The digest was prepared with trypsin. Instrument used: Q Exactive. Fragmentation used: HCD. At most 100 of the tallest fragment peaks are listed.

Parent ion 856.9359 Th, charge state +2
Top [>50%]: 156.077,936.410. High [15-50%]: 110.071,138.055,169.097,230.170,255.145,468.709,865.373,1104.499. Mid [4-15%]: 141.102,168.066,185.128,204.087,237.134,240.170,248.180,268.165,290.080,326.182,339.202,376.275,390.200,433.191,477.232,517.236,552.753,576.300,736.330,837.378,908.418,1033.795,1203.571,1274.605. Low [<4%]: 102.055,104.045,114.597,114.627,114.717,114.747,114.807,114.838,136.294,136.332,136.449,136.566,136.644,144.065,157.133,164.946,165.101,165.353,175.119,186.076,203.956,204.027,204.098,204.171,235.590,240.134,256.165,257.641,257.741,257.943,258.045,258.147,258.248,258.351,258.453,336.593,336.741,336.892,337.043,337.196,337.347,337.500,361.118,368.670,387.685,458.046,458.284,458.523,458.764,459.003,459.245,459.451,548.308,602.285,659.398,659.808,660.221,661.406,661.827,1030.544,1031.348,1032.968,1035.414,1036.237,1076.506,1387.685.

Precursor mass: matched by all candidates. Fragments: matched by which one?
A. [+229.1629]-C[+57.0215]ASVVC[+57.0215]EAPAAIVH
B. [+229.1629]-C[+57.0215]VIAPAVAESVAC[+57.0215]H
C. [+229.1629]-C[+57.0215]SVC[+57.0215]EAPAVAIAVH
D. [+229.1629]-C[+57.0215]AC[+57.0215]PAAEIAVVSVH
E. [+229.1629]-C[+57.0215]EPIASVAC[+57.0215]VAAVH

Best fit: C
The counts of b and y ions that match are 5 for A, 2 for B, 13 for C, 3 for D and 5 for E.

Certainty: 99%
Peaks accounted for: 102.055 imm(E); 110.071 imm(H); 141.102 AP-CO internal; 156.077 y1; 157.133 AI-CO internal; 169.097 AP internal; 185.128 AI internal; 230.170 whole tag; 237.134 y2-H2O; 240.134 APA internal; 255.145 y2; 256.165 AIA internal; 268.165 PAV internal; 290.080 C[+57.0215]E internal; 326.182 y3; 339.202 APAV internal; 361.118 C[+57.0215]EA internal; 390.200 b1; 477.232 b2; 548.308 a3; 576.300 b3; 736.330 b4; 837.378 a5; 865.373 b5; 908.418 a6; 936.410 b6; 1076.506 a8; 1104.499 b8; 1203.571 b9; 1274.605 b10; 1387.685 b11